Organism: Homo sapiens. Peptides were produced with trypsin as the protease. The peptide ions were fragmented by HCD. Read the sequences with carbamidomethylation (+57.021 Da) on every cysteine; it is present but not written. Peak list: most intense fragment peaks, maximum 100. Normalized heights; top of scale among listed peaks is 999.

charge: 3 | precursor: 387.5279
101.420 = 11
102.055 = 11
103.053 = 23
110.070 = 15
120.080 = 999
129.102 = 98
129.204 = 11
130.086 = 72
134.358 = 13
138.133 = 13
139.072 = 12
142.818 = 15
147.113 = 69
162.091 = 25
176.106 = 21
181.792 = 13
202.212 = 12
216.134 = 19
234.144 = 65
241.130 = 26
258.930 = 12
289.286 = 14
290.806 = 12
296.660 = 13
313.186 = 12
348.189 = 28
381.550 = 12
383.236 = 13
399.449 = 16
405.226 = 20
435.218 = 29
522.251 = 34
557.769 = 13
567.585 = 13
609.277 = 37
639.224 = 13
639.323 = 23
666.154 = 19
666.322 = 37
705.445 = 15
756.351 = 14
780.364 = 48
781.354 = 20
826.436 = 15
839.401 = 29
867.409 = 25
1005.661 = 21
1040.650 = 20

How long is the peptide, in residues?
The peptide is 10 residues long.

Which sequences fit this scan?
FTRFSSSNSK
Estimated confidence: very high, 99%
Lower-ranked matches: none in contention

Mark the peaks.
imm F: 120.08
y1-H2O+: 129.10
y1-NH3+: 130.09
y1+: 147.11
y2-H2O+: 216.13
y2+: 234.14
y3+: 348.19
b3+: 405.23
y4+: 435.22
y5+: 522.25
y6+: 609.28
b5+: 639.32
y7+: 756.35

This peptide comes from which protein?
5'-nucleotidase domain-containing protein 1 (NT5DC1, Q5TFE4), residues 425 to 434.

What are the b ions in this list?
b3 and b5.

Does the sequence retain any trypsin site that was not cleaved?
No cut occurred after R3, so the count is 1.

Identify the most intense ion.
The ion imm F gives the peak at m/z 120.080; it corresponds to the immonium ion of phenylalanine.